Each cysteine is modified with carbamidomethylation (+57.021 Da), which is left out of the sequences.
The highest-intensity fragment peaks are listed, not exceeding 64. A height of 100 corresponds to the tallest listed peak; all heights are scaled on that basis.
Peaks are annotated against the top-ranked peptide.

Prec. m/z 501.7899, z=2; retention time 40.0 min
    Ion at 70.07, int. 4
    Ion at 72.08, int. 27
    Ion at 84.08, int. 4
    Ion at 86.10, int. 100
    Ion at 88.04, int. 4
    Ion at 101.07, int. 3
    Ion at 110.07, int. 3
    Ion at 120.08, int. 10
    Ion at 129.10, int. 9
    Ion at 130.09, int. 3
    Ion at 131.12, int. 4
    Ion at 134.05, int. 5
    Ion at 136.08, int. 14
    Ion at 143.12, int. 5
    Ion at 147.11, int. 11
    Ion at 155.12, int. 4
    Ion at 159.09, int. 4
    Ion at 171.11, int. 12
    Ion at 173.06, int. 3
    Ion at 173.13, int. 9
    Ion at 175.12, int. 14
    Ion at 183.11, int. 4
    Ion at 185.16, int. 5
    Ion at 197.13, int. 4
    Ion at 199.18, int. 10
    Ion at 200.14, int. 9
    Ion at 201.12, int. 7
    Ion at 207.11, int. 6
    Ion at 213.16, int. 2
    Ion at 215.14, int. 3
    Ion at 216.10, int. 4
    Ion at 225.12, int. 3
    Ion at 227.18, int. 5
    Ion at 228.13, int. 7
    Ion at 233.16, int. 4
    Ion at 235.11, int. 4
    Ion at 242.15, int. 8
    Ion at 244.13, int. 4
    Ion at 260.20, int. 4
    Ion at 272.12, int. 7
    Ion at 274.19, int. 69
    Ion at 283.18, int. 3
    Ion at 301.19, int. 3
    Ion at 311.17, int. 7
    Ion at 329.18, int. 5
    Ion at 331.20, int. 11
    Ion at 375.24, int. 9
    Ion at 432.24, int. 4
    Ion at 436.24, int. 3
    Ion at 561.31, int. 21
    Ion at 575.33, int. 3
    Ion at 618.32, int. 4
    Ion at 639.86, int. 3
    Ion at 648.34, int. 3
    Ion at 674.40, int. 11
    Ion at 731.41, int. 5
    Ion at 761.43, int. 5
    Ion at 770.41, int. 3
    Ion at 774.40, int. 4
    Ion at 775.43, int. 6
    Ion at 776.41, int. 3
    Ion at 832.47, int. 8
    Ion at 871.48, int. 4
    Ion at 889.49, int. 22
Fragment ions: 175.12 = y1; 274.19 = y2; 375.24 = y3; 561.31 = y4; 674.40 = y5; 832.47 = y7; 889.49 = y8; 171.11 = b2; 228.13 = b3; 329.18 = b4; 871.48 = y8-H2O; 436.24 = y8-H2O++; 311.17 = b4-H2O; 143.12 = a2; 200.14 = a3; 301.19 = a4; 173.13 = int TV-CO; 183.11 = int TV-H2O; 197.13 = int TL-H2O; 201.12 = int TV; 215.14 = int TL; 216.10 = int GGT; 72.08 = V immonium; 86.10 = L/I immonium; 159.09 = W immonium
Leading candidate: LGGTLWTVR
Confidence in the match: confident, 99%
Chemical formula: C46H75N13O12
Intensity explained: 65%
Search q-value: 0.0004
Protein: Argonaute 3 (PSYICH_LOCUS14977, A0A9P0DC16)
Residues: 619-627
Organism: Psylliodes chrysocephalus
Neutral mass: 1001.565 Da

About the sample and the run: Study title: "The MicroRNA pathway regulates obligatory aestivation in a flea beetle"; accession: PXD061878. Species of origin: Psylliodes chrysocephalus. The sample: material: whole body, adult females (pool of 4). Digested with trypsin. The instrument in this experiment was Q Exactive; ions were fragmented by HCD.